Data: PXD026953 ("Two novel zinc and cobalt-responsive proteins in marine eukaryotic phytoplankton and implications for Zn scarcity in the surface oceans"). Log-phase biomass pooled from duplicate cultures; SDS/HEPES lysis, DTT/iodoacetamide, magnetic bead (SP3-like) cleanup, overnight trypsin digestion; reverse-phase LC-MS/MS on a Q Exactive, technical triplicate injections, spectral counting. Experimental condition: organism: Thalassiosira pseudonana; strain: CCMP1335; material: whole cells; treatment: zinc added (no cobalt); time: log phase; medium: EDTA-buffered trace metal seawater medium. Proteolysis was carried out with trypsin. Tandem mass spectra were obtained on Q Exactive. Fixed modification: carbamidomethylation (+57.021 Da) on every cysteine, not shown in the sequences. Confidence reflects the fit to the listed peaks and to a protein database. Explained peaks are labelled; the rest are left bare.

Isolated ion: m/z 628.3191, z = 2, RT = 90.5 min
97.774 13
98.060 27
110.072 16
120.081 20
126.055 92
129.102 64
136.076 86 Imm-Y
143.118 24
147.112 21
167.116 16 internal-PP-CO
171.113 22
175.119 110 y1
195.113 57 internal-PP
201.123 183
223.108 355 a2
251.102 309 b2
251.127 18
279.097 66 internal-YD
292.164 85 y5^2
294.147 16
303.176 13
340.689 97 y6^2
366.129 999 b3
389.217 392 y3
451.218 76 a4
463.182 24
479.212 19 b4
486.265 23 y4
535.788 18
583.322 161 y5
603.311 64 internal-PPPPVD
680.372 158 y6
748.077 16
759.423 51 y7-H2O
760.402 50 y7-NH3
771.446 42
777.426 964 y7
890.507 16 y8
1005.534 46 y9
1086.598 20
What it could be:
- SYDIPPPPVDR (0.99)
Modified residues: none | Calculated monoisotopic mass: 1254.6245 Da | Error: -0.6 ppm | Intensity explained: 87% | Bond coverage: 8 of 10 | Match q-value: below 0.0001 | Residues the ladder does not order: S1-Y2, V9-D10